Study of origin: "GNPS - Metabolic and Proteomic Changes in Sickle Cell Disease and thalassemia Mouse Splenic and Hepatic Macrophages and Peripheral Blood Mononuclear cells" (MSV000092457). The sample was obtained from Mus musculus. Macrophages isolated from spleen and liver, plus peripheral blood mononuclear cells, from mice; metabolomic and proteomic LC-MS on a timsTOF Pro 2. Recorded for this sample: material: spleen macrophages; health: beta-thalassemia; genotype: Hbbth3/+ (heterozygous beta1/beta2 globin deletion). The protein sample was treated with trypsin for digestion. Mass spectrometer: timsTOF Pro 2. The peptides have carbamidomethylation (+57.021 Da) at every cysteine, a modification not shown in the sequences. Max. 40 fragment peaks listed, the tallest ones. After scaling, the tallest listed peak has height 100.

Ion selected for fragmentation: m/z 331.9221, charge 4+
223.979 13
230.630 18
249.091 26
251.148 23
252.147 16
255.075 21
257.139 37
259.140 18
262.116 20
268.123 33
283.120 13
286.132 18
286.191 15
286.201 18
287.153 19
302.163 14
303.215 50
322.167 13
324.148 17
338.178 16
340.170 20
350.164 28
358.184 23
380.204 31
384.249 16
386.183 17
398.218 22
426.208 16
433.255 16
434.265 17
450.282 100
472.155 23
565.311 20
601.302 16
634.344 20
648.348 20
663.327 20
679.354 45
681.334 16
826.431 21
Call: IHFTFNDFKR - 0.99
Formula: C63H89N17O15
Share of listed intensity explained: 39%
Bonds covered: 7 of 9
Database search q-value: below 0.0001
Precursor neutral mass: 1323.659 Da
Interpreted peaks:
251.148  b(2)
286.191  y(2)-NH3
303.215  y(2)
380.204  b(3)-H2O
386.183  internal HFT
398.218  b(3)
433.255  y(3)-NH3
450.282  y(3)
565.311  y(4)
679.354  y(5)
826.431  y(6)